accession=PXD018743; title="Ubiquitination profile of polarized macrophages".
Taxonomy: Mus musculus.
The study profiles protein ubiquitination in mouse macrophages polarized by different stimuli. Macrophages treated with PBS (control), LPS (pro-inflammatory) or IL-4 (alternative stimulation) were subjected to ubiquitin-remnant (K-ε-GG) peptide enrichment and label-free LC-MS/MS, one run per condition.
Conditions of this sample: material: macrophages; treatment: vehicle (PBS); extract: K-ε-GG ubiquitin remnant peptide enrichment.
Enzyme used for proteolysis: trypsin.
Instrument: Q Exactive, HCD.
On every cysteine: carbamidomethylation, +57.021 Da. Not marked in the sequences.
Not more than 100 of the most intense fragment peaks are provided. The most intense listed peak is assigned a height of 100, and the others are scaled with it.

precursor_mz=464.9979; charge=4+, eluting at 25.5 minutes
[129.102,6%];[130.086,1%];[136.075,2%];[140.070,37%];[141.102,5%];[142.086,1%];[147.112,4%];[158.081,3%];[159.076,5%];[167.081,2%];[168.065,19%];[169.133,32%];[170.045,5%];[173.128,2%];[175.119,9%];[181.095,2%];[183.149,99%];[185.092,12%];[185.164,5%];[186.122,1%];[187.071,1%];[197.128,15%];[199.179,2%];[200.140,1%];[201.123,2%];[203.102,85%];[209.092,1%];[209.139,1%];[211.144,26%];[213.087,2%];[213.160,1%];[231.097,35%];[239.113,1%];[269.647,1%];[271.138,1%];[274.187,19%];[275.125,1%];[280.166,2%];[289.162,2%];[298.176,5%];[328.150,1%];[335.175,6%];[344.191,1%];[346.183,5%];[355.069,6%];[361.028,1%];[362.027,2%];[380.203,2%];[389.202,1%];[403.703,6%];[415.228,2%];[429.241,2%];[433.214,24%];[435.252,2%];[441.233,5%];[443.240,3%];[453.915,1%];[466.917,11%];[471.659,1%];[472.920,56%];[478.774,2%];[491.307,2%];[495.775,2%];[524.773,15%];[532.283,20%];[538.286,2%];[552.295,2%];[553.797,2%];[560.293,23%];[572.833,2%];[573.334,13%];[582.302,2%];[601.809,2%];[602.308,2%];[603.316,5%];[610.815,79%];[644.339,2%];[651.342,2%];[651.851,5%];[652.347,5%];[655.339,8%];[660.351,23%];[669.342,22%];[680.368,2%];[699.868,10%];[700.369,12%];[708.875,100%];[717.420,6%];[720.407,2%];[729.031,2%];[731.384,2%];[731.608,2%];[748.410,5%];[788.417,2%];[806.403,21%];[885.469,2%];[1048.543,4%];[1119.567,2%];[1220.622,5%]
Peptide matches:
1. TEPIPVTAK[+114.0429]HHVSGNR 99%
Elemental formula: C79H129N27O25; Monoisotopic mass: 1855.9653 Da; Intensity explained: 76%; Order taken from the database: T1-E2
Annotation: 175.119 [y1], 289.162 [y2], 346.183 [y3], 433.214 [y4], 532.283 [y5], 669.342 [y6], 335.175 [y6(2+)], 806.403 [y7], 403.703 [y7(2+)], 1048.543 [y8], 524.773 [y8(2+)], 1119.567 [y9], 560.293 [y9(2+)], 1220.622 [y10], 610.815 [y10(2+)], 660.351 [y11(2+)], 708.875 [y12(2+)], 472.920 [y12(3+)], 231.097 [b2], 328.150 [b3], 441.233 [b4], 538.286 [b5], 601.809 [y10-H2O(2+)], 602.308 [y10-NH3(2+)], 699.868 [y12-H2O(2+)], 700.369 [y12-NH3(2+)], 213.087 [b2-H2O], 203.102 [a2], 169.133 [internal-PV-CO], 173.128 [internal-VT-CO], 183.149 [internal-PI-CO], 197.128 [internal-PV], 201.123 [internal-VT], 211.144 [internal-PI], 275.125 [internal-HH], 280.166 [internal-PVT-H2O], 298.176 [internal-PVT], 380.203 [internal-K[+114.0429]H], 415.228 [internal-TAK[+114.0429]], 748.410 [internal-PVTAK[+114.0429]H]